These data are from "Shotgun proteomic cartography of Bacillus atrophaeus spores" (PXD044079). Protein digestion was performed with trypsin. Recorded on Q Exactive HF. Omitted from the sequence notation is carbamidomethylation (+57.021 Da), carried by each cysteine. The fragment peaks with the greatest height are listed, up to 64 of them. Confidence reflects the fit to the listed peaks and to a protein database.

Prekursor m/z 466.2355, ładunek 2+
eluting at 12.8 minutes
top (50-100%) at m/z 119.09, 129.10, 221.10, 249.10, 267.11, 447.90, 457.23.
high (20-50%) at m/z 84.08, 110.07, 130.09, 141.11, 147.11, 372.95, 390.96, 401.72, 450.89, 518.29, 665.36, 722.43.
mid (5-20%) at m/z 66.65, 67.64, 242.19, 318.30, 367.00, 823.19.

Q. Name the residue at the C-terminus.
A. K = lysine.

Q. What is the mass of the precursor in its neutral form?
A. A neutral mass of 930.456 Da follows from (m/z − 1.00728) × 2.

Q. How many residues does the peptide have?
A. Peptide length = 8 residues.

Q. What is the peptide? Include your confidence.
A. EHFTQAAK
Estimated confidence: near certain, 99%

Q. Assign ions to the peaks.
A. 84.08 (imm(K-NH3)); 110.07 (imm(H)); 129.10 (y1-H2O); 130.09 (y1-NH3); 147.11 (y1); 249.10 (b2-H2O); 267.11 (b2); 401.72 (y7^2); 457.23 (p-H2O^2); 518.29 (y5); 665.36 (y6)